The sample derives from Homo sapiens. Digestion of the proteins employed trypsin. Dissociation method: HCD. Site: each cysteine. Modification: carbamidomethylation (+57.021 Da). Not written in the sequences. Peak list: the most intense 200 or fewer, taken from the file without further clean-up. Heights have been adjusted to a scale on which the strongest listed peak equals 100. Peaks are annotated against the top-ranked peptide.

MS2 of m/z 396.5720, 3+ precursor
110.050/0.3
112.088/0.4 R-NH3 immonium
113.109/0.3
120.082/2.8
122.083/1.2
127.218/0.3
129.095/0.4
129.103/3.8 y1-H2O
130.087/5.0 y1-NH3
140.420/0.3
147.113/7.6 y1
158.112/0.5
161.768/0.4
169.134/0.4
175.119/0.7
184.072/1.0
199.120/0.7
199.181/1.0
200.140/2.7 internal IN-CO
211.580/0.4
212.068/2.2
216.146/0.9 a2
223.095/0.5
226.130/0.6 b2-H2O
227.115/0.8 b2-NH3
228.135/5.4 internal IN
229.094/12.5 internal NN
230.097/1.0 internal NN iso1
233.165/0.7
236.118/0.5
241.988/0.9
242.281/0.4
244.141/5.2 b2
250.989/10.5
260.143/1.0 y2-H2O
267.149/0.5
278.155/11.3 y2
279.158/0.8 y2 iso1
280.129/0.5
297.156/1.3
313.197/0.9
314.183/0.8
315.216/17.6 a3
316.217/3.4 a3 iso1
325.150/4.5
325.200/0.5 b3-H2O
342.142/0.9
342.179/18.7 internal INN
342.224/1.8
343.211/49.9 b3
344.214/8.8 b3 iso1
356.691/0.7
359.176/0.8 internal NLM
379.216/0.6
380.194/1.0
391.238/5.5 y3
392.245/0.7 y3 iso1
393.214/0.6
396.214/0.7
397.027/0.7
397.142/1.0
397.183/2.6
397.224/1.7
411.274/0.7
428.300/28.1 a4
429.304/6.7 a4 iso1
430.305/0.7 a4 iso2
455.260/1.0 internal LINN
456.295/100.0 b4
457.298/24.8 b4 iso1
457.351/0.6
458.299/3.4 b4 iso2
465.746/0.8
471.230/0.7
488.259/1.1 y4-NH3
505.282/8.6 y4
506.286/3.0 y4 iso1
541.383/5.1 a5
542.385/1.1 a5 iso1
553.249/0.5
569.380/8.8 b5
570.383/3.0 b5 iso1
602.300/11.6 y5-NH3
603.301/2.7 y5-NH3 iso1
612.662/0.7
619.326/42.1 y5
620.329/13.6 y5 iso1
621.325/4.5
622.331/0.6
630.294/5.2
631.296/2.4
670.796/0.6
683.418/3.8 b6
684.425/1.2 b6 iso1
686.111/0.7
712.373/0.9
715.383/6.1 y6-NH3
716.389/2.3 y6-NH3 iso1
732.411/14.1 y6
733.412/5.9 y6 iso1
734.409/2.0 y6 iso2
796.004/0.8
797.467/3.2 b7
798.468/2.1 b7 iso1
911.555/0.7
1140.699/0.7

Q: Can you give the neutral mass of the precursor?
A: The value is 1186.694 Da, the product of (m/z − 1.00728) and 3.

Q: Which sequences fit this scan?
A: RSVLINNLMK
Reliability: 99%

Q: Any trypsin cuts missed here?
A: 1, namely after R1.

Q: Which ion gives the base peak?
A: Peak at m/z 456.295, assigned b4: the first 4 residues (RSVL), charge 1+.

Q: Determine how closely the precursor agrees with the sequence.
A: With a calculated m/z of 396.5691, the error comes to +7.2 ppm.